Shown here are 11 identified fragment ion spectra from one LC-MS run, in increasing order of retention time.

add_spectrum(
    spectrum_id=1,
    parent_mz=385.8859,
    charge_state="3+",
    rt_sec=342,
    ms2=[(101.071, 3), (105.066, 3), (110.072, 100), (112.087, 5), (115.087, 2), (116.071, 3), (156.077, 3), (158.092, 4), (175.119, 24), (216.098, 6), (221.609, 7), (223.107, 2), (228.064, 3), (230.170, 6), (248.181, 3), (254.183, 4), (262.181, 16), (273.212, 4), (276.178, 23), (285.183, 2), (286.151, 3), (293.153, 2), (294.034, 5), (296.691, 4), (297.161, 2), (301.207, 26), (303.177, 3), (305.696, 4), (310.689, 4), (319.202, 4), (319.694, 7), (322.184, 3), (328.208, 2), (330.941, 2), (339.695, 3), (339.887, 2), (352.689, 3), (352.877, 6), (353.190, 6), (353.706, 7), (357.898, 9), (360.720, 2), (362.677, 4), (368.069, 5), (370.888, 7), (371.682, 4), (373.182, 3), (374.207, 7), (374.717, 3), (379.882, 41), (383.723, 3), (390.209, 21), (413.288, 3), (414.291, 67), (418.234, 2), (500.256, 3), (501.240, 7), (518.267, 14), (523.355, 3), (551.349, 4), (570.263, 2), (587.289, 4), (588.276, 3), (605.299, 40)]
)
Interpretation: [TMT6plex]-ALHSQSQR [confident, 99%]
Molecular formula: C45[13C]4H83N16[15N]O15; Order not shown by the fragments: none
Identified fragments: 175.12 -> y1+ | 303.18 -> y2+ | 390.21 -> y3+ | 518.27 -> y4+ | 605.30 -> y5+ | 371.68 -> y6++ | 301.21 -> b1+ | 414.29 -> b2+ | 551.35 -> b3+ | 276.18 -> b3++ | 319.69 -> b4++ | 383.72 -> b5++ | 158.09 -> y1-NH3+ | 286.15 -> y2-NH3+ | 373.18 -> y3-NH3+ | 500.26 -> y4-H2O+ | 501.24 -> y4-NH3+ | 587.29 -> y5-H2O+ | 588.28 -> y5-NH3+ | 362.68 -> y6-H2O++ | 310.69 -> b4-H2O++ | 374.72 -> b5-H2O++ | 418.23 -> b6-H2O++ | 273.21 -> a1+ | 523.36 -> a3+ | 379.88 -> precursor-H2O+++ | 216.10 -> internal SQ | 101.07 -> imm. Q | 110.07 -> imm. H | 112.09 -> imm. R-NH3 | 230.17 -> cleaved tag

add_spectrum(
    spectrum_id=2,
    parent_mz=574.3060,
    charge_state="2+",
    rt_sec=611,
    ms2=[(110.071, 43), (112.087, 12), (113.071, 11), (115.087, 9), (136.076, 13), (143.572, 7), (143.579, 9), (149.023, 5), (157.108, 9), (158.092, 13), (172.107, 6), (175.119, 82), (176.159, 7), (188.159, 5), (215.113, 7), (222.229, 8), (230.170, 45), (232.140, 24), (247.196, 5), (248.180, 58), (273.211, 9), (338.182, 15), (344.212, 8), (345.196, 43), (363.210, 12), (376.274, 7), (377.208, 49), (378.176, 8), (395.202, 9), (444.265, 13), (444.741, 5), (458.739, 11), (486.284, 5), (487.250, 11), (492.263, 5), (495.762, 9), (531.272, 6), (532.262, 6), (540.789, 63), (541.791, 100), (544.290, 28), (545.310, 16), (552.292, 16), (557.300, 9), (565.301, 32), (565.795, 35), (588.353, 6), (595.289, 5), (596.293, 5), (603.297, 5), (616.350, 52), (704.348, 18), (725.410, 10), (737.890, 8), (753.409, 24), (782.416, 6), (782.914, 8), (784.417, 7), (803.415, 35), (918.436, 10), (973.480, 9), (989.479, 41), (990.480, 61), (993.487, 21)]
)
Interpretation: [TMT6plex]-DVTAHYGR [confident, 99%]
Molecular formula: C47[13C]4H79N14[15N]O15; Order not shown by the fragments: none
Identified fragments: 175.12 -> y1+ | 232.14 -> y2+ | 395.20 -> y3+ | 532.26 -> y4+ | 603.30 -> y5+ | 704.35 -> y6+ | 803.42 -> y7+ | 345.20 -> b1+ | 444.27 -> b2+ | 545.31 -> b3+ | 616.35 -> b4+ | 753.41 -> b5+ | 377.21 -> b5++ | 458.74 -> b6++ | 487.25 -> b7++ | 157.11 -> y1-H2O+ | 158.09 -> y1-NH3+ | 215.11 -> y2-NH3+ | 378.18 -> y3-NH3+ | 588.35 -> a4+ | 725.41 -> a5+ | 565.30 -> precursor-H2O++ | 565.80 -> precursor-NH3++ | 110.07 -> imm. H | 112.09 -> imm. R-NH3 | 136.08 -> imm. Y | 230.17 -> cleaved tag

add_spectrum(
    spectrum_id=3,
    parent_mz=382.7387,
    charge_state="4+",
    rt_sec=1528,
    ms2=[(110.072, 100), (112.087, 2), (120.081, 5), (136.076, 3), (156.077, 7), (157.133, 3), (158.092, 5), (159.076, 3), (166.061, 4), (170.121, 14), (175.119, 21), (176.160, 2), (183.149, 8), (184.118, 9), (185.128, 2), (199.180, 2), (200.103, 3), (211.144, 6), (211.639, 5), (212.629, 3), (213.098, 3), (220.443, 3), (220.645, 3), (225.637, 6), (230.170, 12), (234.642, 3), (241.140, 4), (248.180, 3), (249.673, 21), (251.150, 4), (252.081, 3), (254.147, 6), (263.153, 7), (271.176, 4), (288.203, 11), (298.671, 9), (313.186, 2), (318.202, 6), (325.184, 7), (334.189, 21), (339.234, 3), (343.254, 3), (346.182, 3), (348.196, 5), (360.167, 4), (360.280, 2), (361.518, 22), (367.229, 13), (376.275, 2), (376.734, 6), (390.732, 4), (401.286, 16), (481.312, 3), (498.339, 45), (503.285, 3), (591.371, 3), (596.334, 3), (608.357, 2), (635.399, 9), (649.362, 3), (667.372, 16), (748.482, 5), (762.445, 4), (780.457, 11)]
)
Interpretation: [TMT6plex]-HTGAAIIHPLLR [confident, 99%]
Molecular formula: C67[13C]4H119N20[15N]O16; Order not shown by the fragments: none
Identified fragments: 175.12 -> y1+ | 288.20 -> y2+ | 401.29 -> y3+ | 498.34 -> y4+ | 249.67 -> y4++ | 635.40 -> y5+ | 318.20 -> y5++ | 748.48 -> y6+ | 367.23 -> b1+ | 184.12 -> b1++ | 234.64 -> b2++ | 263.15 -> b3++ | 596.33 -> b4+ | 298.67 -> b4++ | 667.37 -> b5+ | 334.19 -> b5++ | 780.46 -> b6+ | 390.73 -> b6++ | 158.09 -> y1-NH3+ | 271.18 -> y2-NH3+ | 481.31 -> y4-NH3+ | 225.64 -> b2-H2O++ | 254.15 -> b3-H2O++ | 649.36 -> b5-H2O+ | 325.18 -> b5-H2O++ | 762.45 -> b6-H2O+ | 339.23 -> a1+ | 157.13 -> internal AI-CO | 159.08 -> internal TG | 183.15 -> internal PL-CO | 185.13 -> internal AI | 200.10 -> internal GAA | 211.14 -> internal PL | 251.15 -> internal IH | 313.19 -> internal GAAI | 110.07 -> imm. H | 112.09 -> imm. R-NH3 | 230.17 -> cleaved tag

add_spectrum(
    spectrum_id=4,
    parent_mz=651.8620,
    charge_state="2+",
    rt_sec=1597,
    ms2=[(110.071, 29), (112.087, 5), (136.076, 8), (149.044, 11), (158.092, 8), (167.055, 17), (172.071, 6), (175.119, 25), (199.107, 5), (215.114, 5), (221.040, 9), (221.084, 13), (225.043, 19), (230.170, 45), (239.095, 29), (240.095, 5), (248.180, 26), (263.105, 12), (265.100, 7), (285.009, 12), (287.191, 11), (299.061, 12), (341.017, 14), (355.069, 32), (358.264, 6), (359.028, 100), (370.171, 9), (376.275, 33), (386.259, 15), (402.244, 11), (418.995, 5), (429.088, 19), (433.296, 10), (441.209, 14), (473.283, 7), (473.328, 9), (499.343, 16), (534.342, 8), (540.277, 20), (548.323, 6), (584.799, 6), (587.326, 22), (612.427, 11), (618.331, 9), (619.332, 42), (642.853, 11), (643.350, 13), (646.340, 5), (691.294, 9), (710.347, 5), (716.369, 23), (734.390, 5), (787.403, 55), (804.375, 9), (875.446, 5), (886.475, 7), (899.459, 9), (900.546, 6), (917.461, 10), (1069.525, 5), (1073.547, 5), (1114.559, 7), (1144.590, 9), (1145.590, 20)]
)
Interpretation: [TMT6plex]-GVLLGC[Carbamidomethyl]AGNGR [confident, 99%]
Molecular formula: C51[13C]4H96N17[15N]O16S; Order not shown by the fragments: G5-G10
Identified fragments: 175.12 -> y1+ | 691.29 -> y7+ | 804.38 -> y8+ | 917.46 -> y9+ | 287.19 -> b1+ | 386.26 -> b2+ | 499.34 -> b3+ | 612.43 -> b4+ | 158.09 -> y1-NH3+ | 215.11 -> y2-NH3+ | 358.26 -> a2+ | 642.85 -> precursor-H2O++ | 643.35 -> precursor-NH3++ | 112.09 -> imm. R-NH3 | 230.17 -> cleaved tag

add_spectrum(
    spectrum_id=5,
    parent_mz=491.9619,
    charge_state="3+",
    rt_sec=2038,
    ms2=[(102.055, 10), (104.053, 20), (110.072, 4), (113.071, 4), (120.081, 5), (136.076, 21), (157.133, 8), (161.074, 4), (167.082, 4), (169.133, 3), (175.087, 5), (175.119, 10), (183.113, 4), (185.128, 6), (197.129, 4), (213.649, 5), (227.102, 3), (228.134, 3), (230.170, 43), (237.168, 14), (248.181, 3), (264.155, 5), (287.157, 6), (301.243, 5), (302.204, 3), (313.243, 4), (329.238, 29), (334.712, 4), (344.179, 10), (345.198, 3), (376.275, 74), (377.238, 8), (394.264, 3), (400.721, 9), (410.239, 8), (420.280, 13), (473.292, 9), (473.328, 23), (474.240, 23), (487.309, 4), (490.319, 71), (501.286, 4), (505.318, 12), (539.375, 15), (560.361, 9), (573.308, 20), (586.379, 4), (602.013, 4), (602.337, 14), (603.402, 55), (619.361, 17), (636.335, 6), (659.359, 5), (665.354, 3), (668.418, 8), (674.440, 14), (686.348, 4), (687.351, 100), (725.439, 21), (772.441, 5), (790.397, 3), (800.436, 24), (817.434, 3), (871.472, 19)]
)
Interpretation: [TMT6plex]-DEVNLALNK[TMT6plex] [confident, 99%]
Molecular formula: C59[13C]8H114N14[15N]2O20; Order not shown by the fragments: none
Identified fragments: 376.28 -> y1+ | 490.32 -> y2+ | 603.40 -> y3+ | 302.20 -> y3++ | 674.44 -> y4+ | 394.26 -> y5++ | 345.20 -> b1+ | 474.24 -> b2+ | 573.31 -> b3+ | 687.35 -> b4+ | 800.44 -> b5+ | 871.47 -> b6+ | 473.29 -> y2-NH3+ | 586.38 -> y3-NH3+ | 659.36 -> a4+ | 772.44 -> a5+ | 157.13 -> internal LA-CO | 185.13 -> internal LA | 228.13 -> internal NL | 102.06 -> imm. E | 230.17 -> cleaved tag
Another precursor seems to contribute: [TMT6plex]-VPLEGMNEK[TMT6plex]/3 at m/z 492.28, with 505.32 -> y2+ | 539.38 -> b3+ | 619.36 -> y3+ | 668.42 -> b4+ | 725.44 -> b5+

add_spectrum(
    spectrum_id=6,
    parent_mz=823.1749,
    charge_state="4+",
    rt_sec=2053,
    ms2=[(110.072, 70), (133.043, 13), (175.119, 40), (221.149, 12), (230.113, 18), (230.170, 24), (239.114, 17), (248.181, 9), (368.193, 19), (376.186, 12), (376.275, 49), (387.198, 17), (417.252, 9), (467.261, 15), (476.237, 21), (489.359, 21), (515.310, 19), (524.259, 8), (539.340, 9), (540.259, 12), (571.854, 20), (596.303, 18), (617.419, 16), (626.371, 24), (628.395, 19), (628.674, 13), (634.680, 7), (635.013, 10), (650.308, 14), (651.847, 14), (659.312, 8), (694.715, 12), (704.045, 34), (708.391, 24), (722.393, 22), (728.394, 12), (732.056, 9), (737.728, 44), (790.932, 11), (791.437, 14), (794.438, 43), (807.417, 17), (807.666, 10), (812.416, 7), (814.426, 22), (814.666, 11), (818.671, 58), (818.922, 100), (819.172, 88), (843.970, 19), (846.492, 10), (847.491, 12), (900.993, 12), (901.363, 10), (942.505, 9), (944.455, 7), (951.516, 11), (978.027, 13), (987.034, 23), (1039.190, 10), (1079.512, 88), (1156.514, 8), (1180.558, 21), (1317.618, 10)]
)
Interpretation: [TMT6plex]-MDK[TMT6plex]PVILC[Carbamidomethyl]GDVNTAHTPEDLTHPDR [confident, 99%]
Molecular formula: C135[13C]8H231N37[15N]2O45S2; Order not shown by the fragments: M1-D2, P4-V5, C8-D10, P17-T21, P23-D24
Identified fragments: 175.12 -> y1+ | 387.20 -> y3+ | 524.26 -> y4+ | 1079.51 -> y9+ | 540.26 -> y9++ | 1180.56 -> y10+ | 1317.62 -> y11+ | 659.31 -> y11++ | 476.24 -> b2+ | 417.25 -> b3++ | 515.31 -> b5++ | 571.85 -> b6++ | 628.40 -> b7++ | 794.44 -> b10++ | 843.97 -> b11++ | 900.99 -> b12++ | 951.52 -> b13++ | 987.03 -> b14++ | 704.05 -> b15+++ | 737.73 -> b16+++ | 1039.19 -> b24+++ | 650.31 -> y11-H2O++ | 942.51 -> b13-H2O++ | 978.03 -> b14-H2O++ | 818.67 -> precursor-H2O++++ | 818.92 -> precursor-NH3++++ | 239.11 -> internal HT | 110.07 -> imm. H | 133.04 -> imm. C(cam) | 230.17 -> cleaved tag | 819.17 -> precursor-NH3++++ isotope

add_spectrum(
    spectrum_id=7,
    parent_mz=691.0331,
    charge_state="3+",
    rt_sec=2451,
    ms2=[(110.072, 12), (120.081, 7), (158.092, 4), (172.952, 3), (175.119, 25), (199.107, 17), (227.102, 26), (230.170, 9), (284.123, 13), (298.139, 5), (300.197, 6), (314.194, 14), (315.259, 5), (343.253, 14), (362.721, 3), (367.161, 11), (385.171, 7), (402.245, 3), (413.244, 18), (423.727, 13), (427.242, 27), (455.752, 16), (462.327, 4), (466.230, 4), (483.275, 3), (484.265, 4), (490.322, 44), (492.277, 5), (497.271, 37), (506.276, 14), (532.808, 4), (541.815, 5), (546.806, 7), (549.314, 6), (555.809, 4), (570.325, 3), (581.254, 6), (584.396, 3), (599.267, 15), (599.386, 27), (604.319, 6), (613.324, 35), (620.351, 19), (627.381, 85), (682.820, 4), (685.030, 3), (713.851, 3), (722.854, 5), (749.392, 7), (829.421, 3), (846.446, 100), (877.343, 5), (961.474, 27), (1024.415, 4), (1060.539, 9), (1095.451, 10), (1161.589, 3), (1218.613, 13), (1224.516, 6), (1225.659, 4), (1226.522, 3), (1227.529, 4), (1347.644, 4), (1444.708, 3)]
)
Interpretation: [TMT6plex]-LFHPEGTVDPEAFQVR [confident, 99%]
Molecular formula: C92[13C]4H144N23[15N]O27; Order not shown by the fragments: Q14-V15
Identified fragments: 175.12 -> y1+ | 402.25 -> y3+ | 549.31 -> y4+ | 620.35 -> y5+ | 749.39 -> y6+ | 846.45 -> y7+ | 423.73 -> y7++ | 961.47 -> y8+ | 1060.54 -> y9+ | 1161.59 -> y10+ | 1218.61 -> y11+ | 1347.64 -> y12+ | 1444.71 -> y13+ | 722.85 -> y13++ | 343.25 -> b1+ | 490.32 -> b2+ | 627.38 -> b3+ | 314.19 -> b3++ | 362.72 -> b4++ | 427.24 -> b5++ | 455.75 -> b6++ | 506.28 -> b7++ | 555.81 -> b8++ | 613.32 -> b9++ | 158.09 -> y1-NH3+ | 829.42 -> y7-NH3+ | 713.85 -> y13-H2O++ | 497.27 -> b7-H2O++ | 546.81 -> b8-H2O++ | 604.32 -> b9-H2O++ | 315.26 -> a1+ | 462.33 -> a2+ | 599.39 -> a3+ | 685.03 -> precursor-H2O+++ | 199.11 -> internal PE-CO | 227.10 -> internal PE | 284.12 -> internal PEG | 298.14 -> internal PEA | 385.17 -> internal PEGT | 599.27 -> internal PEGTVD | 110.07 -> imm. H | 120.08 -> imm. F | 230.17 -> cleaved tag

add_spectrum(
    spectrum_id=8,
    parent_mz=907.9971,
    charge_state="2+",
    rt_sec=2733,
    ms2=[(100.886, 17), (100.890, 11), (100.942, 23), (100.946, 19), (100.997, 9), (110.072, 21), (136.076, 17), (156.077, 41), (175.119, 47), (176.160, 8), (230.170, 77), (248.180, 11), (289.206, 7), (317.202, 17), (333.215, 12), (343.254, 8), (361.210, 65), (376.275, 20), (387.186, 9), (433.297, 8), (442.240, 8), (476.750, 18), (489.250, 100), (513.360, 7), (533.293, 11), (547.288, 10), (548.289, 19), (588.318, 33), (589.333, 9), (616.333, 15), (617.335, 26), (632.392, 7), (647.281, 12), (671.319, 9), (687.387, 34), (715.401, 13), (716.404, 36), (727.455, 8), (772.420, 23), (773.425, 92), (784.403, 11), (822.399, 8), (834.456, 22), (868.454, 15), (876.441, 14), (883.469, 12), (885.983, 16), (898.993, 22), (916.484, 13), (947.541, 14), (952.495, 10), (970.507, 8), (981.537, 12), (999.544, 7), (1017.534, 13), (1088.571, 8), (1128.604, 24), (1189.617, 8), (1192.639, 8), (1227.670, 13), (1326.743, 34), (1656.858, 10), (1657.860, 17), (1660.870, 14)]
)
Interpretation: [TMT6plex]-SGDVVFLSGTIYTAR [confident, 99%]
Molecular formula: C79[13C]4H132N19[15N]O25; Order not shown by the fragments: G2-D3, S8-T10, I11-A14
Identified fragments: 175.12 -> y1+ | 868.45 -> y8+ | 981.54 -> y9+ | 1128.60 -> y10+ | 1227.67 -> y11+ | 1326.74 -> y12+ | 317.20 -> b1+ | 489.25 -> b3+ | 588.32 -> b4+ | 687.39 -> b5+ | 834.46 -> b6+ | 947.54 -> b7+ | 1192.64 -> b10+ | 289.21 -> a1+ | 898.99 -> precursor-H2O++ | 136.08 -> imm. Y | 230.17 -> cleaved tag

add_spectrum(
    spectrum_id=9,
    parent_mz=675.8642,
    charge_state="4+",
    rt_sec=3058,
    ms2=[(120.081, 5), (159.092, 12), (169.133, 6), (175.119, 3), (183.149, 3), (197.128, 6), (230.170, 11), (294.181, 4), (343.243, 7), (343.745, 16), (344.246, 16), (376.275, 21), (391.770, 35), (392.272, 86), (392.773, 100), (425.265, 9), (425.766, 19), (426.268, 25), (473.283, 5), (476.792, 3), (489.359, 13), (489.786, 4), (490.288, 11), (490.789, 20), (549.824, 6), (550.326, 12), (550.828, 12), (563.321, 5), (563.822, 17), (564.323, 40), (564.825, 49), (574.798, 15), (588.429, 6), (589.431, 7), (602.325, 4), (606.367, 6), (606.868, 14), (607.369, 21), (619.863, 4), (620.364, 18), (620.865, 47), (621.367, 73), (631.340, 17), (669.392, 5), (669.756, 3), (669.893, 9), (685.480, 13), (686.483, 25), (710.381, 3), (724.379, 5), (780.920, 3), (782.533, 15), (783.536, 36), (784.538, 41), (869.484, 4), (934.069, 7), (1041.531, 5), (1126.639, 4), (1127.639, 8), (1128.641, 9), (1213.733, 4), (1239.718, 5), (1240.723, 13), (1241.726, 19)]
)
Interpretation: [TMT6plex]-IAADHPDAQLWLVGDGPLEANLR [fairly confident, 90%]
Molecular formula: C118[13C]4H191N32[15N]O36; Order not shown by the fragments: I1-Q9, G14-D15, G16-L18, A20-L22
Identified fragments: 175.12 -> y1+ | 473.28 -> y4+ | 602.33 -> y5+ | 869.48 -> y8+ | 1041.53 -> y10+ | 574.80 -> b9++ | 631.34 -> b10++ | 724.38 -> b11++ | 780.92 -> b12++ | 159.09 -> imm. W | 230.17 -> cleaved tag

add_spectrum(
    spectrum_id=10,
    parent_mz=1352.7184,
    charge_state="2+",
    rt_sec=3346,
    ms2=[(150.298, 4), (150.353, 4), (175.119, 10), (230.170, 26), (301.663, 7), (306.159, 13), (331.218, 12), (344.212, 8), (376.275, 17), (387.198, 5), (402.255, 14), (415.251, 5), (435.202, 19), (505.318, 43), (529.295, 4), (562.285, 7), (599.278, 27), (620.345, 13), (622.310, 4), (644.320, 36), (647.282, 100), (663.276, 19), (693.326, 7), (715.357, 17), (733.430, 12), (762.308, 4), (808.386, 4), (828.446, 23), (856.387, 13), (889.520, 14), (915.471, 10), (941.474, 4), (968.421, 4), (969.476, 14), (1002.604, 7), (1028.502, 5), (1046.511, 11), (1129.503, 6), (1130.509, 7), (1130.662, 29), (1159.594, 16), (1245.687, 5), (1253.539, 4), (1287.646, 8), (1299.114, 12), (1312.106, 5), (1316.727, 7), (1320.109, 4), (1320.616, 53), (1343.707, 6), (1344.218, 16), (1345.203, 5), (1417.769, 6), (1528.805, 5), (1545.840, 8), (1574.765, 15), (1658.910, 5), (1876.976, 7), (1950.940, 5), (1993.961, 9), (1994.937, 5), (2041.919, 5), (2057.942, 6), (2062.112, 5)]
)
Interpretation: [TMT6plex]-NANDAISMIQTADGALGVIDEK[TMT6plex] [confident, 99%]
Molecular formula: C109[13C]8H196N28[15N]2O40S; Order not shown by the fragments: G14-A15, G17-V18
Identified fragments: 376.28 -> y1+ | 505.32 -> y2+ | 620.35 -> y3+ | 733.43 -> y4+ | 889.52 -> y6+ | 1002.60 -> y7+ | 1130.66 -> y9+ | 1245.69 -> y10+ | 1316.73 -> y11+ | 1417.77 -> y12+ | 1545.84 -> y13+ | 1658.91 -> y14+ | 1876.98 -> y16+ | 344.21 -> b1+ | 415.25 -> b2+ | 529.30 -> b3+ | 644.32 -> b4+ | 715.36 -> b5+ | 828.45 -> b6+ | 915.47 -> b7+ | 1046.51 -> b8+ | 1159.59 -> b9+ | 1287.65 -> b10+ | 1574.77 -> b13+ | 1528.81 -> y13-NH3+ | 1028.50 -> b8-H2O+ | 1343.71 -> precursor-H2O++ | 1344.22 -> precursor-NH3++ | 230.17 -> cleaved tag

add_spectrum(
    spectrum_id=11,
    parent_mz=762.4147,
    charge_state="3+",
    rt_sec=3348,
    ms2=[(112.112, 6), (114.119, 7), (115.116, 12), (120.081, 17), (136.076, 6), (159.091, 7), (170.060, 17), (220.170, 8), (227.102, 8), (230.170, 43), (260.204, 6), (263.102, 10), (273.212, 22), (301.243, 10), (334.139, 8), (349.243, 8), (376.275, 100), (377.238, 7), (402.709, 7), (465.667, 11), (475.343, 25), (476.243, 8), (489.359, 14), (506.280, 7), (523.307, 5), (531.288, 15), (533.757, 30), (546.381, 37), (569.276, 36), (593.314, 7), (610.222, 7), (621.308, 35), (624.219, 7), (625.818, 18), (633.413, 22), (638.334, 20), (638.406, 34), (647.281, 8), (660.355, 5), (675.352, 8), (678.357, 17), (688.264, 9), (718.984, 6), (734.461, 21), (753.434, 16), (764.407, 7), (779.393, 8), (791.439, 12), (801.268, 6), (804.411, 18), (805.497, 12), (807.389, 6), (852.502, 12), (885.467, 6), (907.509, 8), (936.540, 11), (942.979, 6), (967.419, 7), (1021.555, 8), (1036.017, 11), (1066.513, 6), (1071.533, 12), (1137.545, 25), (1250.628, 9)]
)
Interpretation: [TMT6plex]-LM[Oxidation]EGQFDAIVMATSGLK[TMT6plex] [confident, 99%]
Molecular formula: C95[13C]8H171N21[15N]2O30S2; Order not shown by the fragments: L1-Q5, F6-D7
Identified fragments: 376.28 -> y1+ | 489.36 -> y2+ | 546.38 -> y3+ | 633.41 -> y4+ | 734.46 -> y5+ | 805.50 -> y6+ | 936.54 -> y7+ | 804.41 -> b5+ | 1066.51 -> b7+ | 1137.55 -> b8+ | 1250.63 -> b9+ | 334.14 -> internal FDA | 120.08 -> imm. F | 230.17 -> cleaved tag

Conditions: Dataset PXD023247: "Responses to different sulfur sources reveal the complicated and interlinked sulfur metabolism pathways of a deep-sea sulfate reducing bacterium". organism=Oceanidesulfovibrio marinus. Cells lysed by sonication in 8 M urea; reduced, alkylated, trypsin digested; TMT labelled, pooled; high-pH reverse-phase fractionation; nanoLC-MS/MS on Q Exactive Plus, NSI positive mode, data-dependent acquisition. Recorded for this sample: run type: fraction series; strain: CS1; material: cells. Protease used: trypsin. Acquisition details: instrument Q Exactive Plus, fragmentation HCD.